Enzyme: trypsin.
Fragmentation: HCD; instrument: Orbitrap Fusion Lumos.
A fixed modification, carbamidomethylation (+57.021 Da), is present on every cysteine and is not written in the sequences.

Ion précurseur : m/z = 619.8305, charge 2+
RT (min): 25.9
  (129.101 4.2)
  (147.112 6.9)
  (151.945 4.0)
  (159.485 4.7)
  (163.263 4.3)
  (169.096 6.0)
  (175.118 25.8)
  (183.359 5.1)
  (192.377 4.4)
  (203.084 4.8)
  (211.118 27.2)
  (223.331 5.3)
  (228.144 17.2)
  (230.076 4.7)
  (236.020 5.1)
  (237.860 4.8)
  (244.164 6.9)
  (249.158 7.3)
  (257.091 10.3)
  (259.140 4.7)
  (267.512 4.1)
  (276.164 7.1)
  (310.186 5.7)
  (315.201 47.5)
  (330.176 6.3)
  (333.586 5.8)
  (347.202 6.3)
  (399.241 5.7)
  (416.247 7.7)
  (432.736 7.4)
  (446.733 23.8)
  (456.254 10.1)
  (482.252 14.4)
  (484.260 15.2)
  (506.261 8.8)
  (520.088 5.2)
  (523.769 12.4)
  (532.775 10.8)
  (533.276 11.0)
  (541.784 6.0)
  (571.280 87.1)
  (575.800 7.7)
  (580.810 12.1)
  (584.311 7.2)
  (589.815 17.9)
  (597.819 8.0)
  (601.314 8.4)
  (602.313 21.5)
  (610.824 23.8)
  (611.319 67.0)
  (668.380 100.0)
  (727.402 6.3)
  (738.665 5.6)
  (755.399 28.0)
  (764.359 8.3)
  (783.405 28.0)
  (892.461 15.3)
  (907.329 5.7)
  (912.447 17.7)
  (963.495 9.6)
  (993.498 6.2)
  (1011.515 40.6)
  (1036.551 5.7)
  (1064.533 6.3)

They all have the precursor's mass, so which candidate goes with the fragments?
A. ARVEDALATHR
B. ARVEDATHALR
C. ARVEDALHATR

The peptide is ARVEDALHATR (C). Matched b and y ions: 14 for A, 12 for B and 20 for C.

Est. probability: 99%
Ions assigned: 175.118 (y1) | 276.164 (y2) | 347.202 (y3) | 484.260 (y4) | 668.380 (y6) | 783.405 (y7) | 912.447 (y8) | 1011.515 (y9) | 506.261 (y9^2+) | 584.311 (y10^2+) | 228.144 (b2) | 456.254 (b4) | 571.280 (b5) | 755.399 (b7) | 892.461 (b8) | 446.733 (b8^2+) | 963.495 (b9) | 482.252 (b9^2+) | 1064.533 (b10) | 532.775 (b10^2+) | 259.140 (y2-NH3) | 330.176 (y3-NH3) | 993.498 (y9-H2O) | 575.800 (y10-NH3^2+) | 211.118 (b2-NH3) | 310.186 (b3-NH3) | 523.769 (b10-H2O^2+) | 727.402 (a7) | 1036.551 (a10) | 610.824 (precursor-H2O^2+) | 611.319 (precursor-NH3^2+) | 533.276 (b10^2+ 13C)